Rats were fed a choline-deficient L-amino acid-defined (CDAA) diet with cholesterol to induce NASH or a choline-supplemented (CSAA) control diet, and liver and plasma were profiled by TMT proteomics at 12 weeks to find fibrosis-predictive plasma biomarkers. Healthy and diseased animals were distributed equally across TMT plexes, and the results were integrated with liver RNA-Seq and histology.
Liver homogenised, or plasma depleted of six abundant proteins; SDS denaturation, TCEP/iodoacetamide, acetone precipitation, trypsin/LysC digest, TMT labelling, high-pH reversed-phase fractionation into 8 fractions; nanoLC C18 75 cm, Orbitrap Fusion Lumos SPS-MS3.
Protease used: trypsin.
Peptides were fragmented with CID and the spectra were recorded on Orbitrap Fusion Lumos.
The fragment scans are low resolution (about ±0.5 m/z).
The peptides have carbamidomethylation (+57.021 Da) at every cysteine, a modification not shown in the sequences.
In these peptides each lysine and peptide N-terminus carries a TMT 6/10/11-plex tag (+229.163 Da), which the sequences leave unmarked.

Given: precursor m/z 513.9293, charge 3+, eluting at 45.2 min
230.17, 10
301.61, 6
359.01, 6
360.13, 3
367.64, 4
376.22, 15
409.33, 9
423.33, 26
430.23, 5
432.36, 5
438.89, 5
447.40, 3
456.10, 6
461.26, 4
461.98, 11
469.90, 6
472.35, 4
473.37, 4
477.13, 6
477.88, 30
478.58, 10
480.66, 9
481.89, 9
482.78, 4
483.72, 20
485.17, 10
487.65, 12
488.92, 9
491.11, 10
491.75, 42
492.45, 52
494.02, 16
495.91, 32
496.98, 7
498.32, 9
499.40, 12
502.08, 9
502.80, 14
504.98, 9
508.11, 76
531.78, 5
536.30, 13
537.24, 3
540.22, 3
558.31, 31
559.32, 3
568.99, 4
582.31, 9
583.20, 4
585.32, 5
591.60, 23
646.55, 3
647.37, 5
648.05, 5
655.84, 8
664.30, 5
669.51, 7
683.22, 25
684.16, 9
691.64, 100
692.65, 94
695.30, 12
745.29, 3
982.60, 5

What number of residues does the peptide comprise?
The peptide has 8 residues.

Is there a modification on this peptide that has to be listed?
Modifications to report: none.

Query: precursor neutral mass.
Evaluating 3 × (m/z − 1.00728) gives 1538.766 Da.

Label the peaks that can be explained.
376.22	y1
438.89	b5^2+
469.90	y5^2+
494.02	b6-H2O^2+
502.80	b6^2+
508.11	p-H2O^3+
536.30	y2
537.24	y2 isotope
585.32	b3-NH3
647.37	y3-NH3
664.30	y3

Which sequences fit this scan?
RSECNQCK, probability 0.98

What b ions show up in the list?
b5 and b6.

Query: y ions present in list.
y1, y2, y3 and y5.

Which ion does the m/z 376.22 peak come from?
Assignment for m/z 376.22: y1, i.e. the last residue (K), charge 1+.

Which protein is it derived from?
RNA-binding protein FUS (Fus, F7FDP3), residues 434 to 441; it is shared, with other genes numbering 3.